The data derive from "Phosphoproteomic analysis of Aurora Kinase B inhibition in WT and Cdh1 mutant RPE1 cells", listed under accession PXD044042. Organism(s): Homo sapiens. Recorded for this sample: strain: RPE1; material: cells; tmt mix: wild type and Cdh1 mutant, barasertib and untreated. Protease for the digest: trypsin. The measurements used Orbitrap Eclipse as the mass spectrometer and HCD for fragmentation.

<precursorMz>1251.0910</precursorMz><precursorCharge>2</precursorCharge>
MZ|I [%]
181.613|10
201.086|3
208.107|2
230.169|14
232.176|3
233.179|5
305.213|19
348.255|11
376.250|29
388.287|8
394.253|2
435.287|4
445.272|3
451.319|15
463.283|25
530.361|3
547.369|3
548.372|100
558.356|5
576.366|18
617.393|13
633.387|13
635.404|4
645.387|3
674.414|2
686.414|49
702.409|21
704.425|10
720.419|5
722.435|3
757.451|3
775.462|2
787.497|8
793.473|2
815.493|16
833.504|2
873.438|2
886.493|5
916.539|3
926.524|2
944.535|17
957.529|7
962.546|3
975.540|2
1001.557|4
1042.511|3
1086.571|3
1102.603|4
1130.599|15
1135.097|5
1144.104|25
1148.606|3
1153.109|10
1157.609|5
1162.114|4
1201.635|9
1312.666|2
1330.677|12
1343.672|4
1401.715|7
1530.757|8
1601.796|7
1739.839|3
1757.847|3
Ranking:
1. (tmtpro)-ASLGS(ph)LEGEAEAEASS(ph)PK(tmtpro) 0.80
2. (tmtpro)-ASLGS(ph)LEGEAEAEAS(ph)SPK(tmtpro) 0.15
Species: Homo sapiens | Precursor neutral mass: 2500.167 Da
Fragment annotation (first sequence): 451.32 (y1); 548.37 (y2); 873.44 (y5); 376.25 (b1); 463.28 (b2); 576.37 (b3); 633.39 (b4); 1042.51 (b7); 530.36 (y2-H2O); 617.39 (y3-H3PO4); 704.43 (y4-H3PO4); 775.46 (y5-H3PO4); 975.54 (y7-H3PO4); 445.27 (b2-H2O); 558.36 (b3-H2O); 702.41 (b5-H3PO4); 815.49 (b6-H3PO4); 944.54 (b7-H3PO4); 1001.56 (b8-H3PO4); 1130.60 (b9-H3PO4); 1201.64 (b10-H3PO4); 1330.68 (b11-H3PO4); 1401.72 (b12-H3PO4); 1530.76 (b13-H3PO4); 1601.80 (b14-H3PO4); 348.26 (a1); 435.29 (a2); 201.09 (internal EA); 305.21 (tag ion)